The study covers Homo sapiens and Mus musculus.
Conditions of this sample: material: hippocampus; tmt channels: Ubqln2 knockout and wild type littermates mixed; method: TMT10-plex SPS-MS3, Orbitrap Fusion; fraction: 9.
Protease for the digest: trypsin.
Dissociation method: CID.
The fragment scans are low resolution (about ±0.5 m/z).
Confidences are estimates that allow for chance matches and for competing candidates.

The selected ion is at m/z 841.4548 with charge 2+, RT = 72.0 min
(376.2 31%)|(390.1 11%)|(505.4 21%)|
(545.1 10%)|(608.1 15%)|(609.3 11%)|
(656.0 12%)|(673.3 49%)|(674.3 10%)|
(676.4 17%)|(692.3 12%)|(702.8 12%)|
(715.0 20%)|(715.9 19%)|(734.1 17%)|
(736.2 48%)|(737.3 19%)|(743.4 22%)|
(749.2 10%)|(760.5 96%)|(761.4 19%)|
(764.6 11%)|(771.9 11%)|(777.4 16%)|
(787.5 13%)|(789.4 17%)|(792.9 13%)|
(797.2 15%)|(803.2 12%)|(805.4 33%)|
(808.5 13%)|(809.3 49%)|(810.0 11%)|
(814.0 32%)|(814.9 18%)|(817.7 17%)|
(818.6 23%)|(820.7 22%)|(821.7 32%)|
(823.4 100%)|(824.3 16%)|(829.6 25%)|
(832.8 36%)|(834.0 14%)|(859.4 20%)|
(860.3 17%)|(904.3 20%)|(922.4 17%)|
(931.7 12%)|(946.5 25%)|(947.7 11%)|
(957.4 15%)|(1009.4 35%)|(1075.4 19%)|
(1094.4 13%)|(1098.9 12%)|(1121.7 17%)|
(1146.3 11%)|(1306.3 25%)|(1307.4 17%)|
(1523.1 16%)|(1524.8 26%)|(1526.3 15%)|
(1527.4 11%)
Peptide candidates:
* [TMT6plex]-C[Carbamidomethyl]FAQSVSPAEK[TMT6plex] (secure, 99%)
Chemical formula: C68[13C]8H122N16[15N]2O22S | Calculated mass: 1680.8911 Da | Share of listed intensity explained: 43% | Bond coverage: 7 of 10 | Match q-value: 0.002 | Peptide ends: one end was not made by the enzyme | Residues whose order the peaks leave open: F2-A3, P8-E10
Interpreted peaks:
(376.2 31%) y1|(390.1 11%) b1|(505.4 21%) unknown|
(545.1 10%) unknown|(608.1 15%) b3|(609.3 11%) unknown|
(656.0 12%) unknown|(673.3 49%) y4|(674.3 10%) y4+i|
(676.4 17%) unknown|(692.3 12%) unknown|(702.8 12%) unknown|
(715.0 20%) unknown|(715.9 19%) unknown|(734.1 17%) unknown|
(736.2 48%) b4|(737.3 19%) b4+i|(743.4 22%) unknown|
(749.2 10%) unknown|(760.5 96%) y5|(761.4 19%) y5+i|
(764.6 11%) unknown|(771.9 11%) unknown|(777.4 16%) unknown|
(787.5 13%) unknown|(789.4 17%) unknown|(792.9 13%) unknown|
(797.2 15%) unknown|(803.2 12%) unknown|(805.4 33%) b5-H2O|
(808.5 13%) unknown|(809.3 49%) unknown|(810.0 11%) unknown|
(814.0 32%) unknown|(814.9 18%) unknown|(817.7 17%) unknown|
(818.6 23%) unknown|(820.7 22%) unknown|(821.7 32%) unknown|
(823.4 100%) b5|(824.3 16%) b5+i|(829.6 25%) unknown|
(832.8 36%) precursor-H2O^2|(834.0 14%) unknown|(859.4 20%) y6|
(860.3 17%) unknown|(904.3 20%) b6-H2O|(922.4 17%) b6|
(931.7 12%) unknown|(946.5 25%) y7|(947.7 11%) unknown|
(957.4 15%) unknown|(1009.4 35%) b7|(1075.4 19%) unknown|
(1094.4 13%) unknown|(1098.9 12%) unknown|(1121.7 17%) unknown|
(1146.3 11%) unknown|(1306.3 25%) unknown|(1307.4 17%) unknown|
(1523.1 16%) unknown|(1524.8 26%) unknown|(1526.3 15%) unknown|
(1527.4 11%) unknown